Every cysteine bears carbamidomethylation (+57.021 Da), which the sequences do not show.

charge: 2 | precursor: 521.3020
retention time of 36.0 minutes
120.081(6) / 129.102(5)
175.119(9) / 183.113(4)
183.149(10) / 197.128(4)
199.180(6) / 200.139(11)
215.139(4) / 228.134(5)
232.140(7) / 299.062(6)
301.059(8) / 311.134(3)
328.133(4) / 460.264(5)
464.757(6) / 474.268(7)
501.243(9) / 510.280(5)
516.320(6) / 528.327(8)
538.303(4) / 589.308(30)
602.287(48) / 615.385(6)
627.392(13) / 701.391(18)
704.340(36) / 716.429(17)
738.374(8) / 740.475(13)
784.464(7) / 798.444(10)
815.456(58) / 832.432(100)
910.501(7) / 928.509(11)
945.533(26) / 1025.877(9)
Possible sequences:
- LPDTVDIIR (90%)
Modified residues: none
Bond coverage: 5 of 8
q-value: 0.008
Protein's organism: Chlamydomonas reinhardtii
Order not shown by the fragments: P2-D3, D6-I8
Peak annotations: 175.119 -> y_1; 183.149 -> a_2; 464.757 -> y_8^2; 516.320 -> y_4; 615.385 -> y_5; 716.429 -> y_6; 910.501 -> y_8-H2O; 928.509 -> y_8

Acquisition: The sample under study is from Chlamydomonas reinhardtii. Experimental condition: material: cells, membrane-enriched pellet; treatment: control (UV-B blocked); time: 16 h; medium: High Salt Medium. Cleaved with trypsin. Data were collected on Q Exactive HF.